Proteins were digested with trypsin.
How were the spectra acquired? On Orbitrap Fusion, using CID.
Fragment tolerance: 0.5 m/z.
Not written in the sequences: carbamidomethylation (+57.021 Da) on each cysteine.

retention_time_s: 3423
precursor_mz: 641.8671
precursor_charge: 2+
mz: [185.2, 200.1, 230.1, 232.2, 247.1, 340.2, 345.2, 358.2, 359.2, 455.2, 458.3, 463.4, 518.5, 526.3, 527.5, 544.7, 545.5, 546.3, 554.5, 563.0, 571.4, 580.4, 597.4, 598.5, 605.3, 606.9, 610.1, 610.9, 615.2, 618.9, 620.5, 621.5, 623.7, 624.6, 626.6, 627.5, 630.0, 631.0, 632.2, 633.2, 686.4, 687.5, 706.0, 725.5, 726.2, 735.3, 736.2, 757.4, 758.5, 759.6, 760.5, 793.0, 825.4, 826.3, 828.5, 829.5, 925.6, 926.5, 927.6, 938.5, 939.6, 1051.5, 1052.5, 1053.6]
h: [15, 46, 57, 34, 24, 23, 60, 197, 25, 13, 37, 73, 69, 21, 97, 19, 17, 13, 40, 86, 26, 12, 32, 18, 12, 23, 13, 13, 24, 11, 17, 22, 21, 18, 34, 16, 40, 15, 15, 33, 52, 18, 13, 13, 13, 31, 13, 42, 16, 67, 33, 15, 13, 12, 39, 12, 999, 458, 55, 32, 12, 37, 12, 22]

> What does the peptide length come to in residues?
13 amino acid residues.

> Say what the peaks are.
230.1 is b3 | 232.2 is y2 | 340.2 is b4-H2O | 345.2 is y3 | 358.2 is b4 | 359.2 is b4 isotope | 458.3 is y4 | 463.4 is y9^2 | 526.3 is b6 | 527.5 is y10^2 | 563.0 is y11^2 | 571.4 is y5 | 597.4 is b7 | 686.4 is y6 | 687.5 is y6 isotope | 757.4 is y7 | 758.5 is y7 isotope | 828.5 is y8 | 829.5 is y8 isotope | 925.6 is y9 | 926.5 is y9 isotope | 938.5 is b10 | 939.6 is b10 isotope | 1051.5 is b11 | 1052.5 is b11 isotope | 1053.6 is y10

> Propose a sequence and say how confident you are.
SAAQPAADLLLGR
Conf.: confident